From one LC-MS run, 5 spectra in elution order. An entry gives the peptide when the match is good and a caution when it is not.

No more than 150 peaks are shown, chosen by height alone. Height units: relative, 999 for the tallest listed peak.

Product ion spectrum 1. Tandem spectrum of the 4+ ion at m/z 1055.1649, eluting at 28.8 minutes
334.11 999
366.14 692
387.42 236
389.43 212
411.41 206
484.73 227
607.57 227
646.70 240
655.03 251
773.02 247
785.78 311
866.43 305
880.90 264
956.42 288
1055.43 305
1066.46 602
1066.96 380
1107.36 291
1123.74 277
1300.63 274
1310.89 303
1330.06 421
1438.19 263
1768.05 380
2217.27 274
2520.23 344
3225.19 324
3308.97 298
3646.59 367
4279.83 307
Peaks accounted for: none made
Candidate: no peptide assigned
Neutral mass: 4216.630 Da

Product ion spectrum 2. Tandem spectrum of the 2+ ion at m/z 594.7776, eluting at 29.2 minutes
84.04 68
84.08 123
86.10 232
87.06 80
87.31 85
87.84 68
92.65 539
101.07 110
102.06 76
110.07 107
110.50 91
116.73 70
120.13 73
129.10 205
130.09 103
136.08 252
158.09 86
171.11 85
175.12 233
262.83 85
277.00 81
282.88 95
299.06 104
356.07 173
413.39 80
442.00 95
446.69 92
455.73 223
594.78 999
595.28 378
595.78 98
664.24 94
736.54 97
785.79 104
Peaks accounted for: none made
Candidate: no reliable match
Neutral mass: 1187.541 Da

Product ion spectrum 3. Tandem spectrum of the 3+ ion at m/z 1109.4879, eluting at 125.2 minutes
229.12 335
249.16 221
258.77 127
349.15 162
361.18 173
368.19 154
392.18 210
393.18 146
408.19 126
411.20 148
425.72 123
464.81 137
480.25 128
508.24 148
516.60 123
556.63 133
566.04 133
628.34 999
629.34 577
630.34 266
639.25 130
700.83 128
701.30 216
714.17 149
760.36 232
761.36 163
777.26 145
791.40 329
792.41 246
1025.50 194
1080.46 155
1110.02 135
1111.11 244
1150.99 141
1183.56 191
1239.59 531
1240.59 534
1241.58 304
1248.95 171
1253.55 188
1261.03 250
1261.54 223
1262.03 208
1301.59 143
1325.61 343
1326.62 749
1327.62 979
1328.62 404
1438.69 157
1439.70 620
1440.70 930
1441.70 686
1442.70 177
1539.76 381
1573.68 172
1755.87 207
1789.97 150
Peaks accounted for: none made
Candidate: unassigned
Neutral mass: 3325.442 Da
Several fragments fit a peptide of similar m/z: DLYANTVLSGGTTMYPGIADR, 2+, precursor 1108.04. Ions: b2+ 229.12; y3+ 361.18; b3+ 392.18; y6+ 628.34; y7+ 791.40; y13+ 1325.61

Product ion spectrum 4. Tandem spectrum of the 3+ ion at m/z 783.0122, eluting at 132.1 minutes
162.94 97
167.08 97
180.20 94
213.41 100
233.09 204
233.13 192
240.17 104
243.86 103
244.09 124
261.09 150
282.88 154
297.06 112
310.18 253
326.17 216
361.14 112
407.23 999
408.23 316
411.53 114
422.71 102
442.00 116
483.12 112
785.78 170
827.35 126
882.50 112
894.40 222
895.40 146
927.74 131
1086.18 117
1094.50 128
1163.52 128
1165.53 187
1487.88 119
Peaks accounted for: none made
Candidate: unidentified
Neutral mass: 2346.015 Da

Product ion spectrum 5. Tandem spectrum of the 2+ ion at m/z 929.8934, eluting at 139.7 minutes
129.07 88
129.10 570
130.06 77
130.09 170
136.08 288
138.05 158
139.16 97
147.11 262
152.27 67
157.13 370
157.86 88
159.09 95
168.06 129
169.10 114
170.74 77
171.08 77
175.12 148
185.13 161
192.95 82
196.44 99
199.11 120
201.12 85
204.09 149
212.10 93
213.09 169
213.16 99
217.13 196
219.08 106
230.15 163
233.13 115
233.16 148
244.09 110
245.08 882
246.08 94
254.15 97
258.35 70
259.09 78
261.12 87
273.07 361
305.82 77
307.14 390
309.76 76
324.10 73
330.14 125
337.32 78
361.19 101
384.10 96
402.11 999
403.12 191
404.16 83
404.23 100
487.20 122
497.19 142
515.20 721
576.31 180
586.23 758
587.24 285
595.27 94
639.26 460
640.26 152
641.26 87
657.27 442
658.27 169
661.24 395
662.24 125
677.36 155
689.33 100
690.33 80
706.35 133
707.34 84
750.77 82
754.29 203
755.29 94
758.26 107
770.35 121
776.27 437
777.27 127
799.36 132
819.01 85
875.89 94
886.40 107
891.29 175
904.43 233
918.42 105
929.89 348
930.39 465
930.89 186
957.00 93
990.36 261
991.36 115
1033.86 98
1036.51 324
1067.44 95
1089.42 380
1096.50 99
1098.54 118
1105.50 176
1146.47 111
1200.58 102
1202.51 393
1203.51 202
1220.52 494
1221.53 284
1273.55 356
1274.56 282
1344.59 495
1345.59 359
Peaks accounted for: none made
Candidate: not identified
Neutral mass: 1857.772 Da

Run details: The sample originates from Sparus aurata. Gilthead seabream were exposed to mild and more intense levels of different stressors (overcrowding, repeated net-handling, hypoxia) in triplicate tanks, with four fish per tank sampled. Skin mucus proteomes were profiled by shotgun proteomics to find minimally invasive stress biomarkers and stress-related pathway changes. Sample details: material: skin mucus; treatment: hypoxia. The protease here was trypsin. Instrument of acquisition: Q Exactive.